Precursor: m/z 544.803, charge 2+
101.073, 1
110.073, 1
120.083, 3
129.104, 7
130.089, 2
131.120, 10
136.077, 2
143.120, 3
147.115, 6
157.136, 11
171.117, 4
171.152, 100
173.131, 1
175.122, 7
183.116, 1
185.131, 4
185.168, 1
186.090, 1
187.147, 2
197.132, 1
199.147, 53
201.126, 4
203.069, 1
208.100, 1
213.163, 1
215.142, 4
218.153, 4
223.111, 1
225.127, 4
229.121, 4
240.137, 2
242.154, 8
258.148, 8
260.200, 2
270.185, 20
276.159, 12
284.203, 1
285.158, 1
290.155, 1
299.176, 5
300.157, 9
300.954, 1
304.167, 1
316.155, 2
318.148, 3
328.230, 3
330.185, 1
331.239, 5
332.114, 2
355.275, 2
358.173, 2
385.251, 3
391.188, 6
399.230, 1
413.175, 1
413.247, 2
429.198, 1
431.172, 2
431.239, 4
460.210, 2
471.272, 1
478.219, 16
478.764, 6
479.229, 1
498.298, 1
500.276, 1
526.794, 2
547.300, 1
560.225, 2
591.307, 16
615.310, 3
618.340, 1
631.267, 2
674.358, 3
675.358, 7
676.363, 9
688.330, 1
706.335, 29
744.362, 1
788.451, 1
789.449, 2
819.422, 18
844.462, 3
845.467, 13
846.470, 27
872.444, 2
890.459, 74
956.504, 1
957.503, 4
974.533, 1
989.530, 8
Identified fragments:
129.104	y1-H2O
130.089	y1-NH3
143.120	internal VA-CO
147.115	y1
157.136	internal AI-CO
171.117	internal VA
171.152	a2
173.131	internal IS-CO
183.116	internal IS-H2O
185.131	internal AI
199.147	b2
201.126	internal IS
203.069	internal SD
229.121	internal ID
258.148	y2-H2O
270.185	b3
276.159	y2
284.203	internal VAI
316.155	internal DIS
332.114	internal SDE
391.188	y3
399.230	internal VAID
413.247	internal AIDI
460.210	y4-H2O
478.219	y4
498.298	b5
591.307	y5
688.330	y6-H2O
706.335	y6
819.422	y7
872.444	y8-H2O
890.459	y8
989.530	y9
Top hit: VVAIDISDEK (0.99)
Elemental formula: C47H81N11O18; Monoisotopic mass: 1087.5761 Da; Bond coverage: 9 of 9; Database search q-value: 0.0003; Order not fixed by the main ion series: none

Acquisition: The sample was digested using trypsin. Run on Q Exactive HF-X, fragmented with HCD.